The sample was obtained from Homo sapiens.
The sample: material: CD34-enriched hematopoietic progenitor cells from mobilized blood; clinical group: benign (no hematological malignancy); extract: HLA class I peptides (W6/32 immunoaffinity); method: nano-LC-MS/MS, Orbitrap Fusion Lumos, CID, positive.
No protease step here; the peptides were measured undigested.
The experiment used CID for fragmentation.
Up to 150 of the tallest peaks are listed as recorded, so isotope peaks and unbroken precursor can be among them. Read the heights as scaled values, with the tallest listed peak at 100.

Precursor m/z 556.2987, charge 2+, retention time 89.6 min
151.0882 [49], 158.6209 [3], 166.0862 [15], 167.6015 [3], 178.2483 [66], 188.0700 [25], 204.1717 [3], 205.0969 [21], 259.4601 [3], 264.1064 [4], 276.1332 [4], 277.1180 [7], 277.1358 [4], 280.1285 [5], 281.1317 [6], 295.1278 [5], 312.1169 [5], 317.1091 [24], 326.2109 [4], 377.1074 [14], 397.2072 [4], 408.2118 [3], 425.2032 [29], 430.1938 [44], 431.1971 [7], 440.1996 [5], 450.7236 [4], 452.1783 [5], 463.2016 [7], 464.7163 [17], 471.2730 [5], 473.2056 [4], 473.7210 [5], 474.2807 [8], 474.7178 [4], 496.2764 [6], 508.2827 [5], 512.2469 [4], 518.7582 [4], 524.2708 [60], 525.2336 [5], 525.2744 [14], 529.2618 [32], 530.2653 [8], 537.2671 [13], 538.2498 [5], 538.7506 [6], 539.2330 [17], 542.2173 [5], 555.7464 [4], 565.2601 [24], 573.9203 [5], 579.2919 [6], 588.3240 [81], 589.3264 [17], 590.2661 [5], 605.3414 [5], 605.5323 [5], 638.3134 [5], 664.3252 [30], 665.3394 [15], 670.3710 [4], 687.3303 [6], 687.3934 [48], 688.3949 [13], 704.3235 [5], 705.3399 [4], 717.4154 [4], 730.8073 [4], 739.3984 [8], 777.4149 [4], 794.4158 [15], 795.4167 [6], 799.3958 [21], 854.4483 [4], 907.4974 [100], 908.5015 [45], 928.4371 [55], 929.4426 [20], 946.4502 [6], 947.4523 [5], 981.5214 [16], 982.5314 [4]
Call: (pyro)-QEALVNRLW
P(correct): 0.99
Lower-ranked matches: none
Mods: cyclisation to pyroglutamate on the N-terminus; Monoisotopic mass: 1110.5822 Da; Precursor mass error: +0.6 ppm; Matched intensity: 40%; Cleavages seen: 6 of 8; Source protein: Coiled-coil domain-containing protein 6 (CCDC6, Q16204); Residues: 210-218; Species: Homo sapiens; Order not fixed by the main ion series: Q1-A3
What each peak is: {"205.0969": "y1", "474.2807": "y3", "588.3240": "y4", "687.3934": "y5", "312.1169": "b3", "425.2032": "b4", "524.2708": "b5", "638.3134": "b6", "794.4158": "b7", "907.4974": "b8", "670.3710": "y5-NH3", "397.2072": "a4", "496.2764": "a5", "525.2744": "b5 13C", "589.3264": "y4 13C", "688.3949": "y5 13C", "795.4167": "b7 13C", "908.5015": "b8 13C"}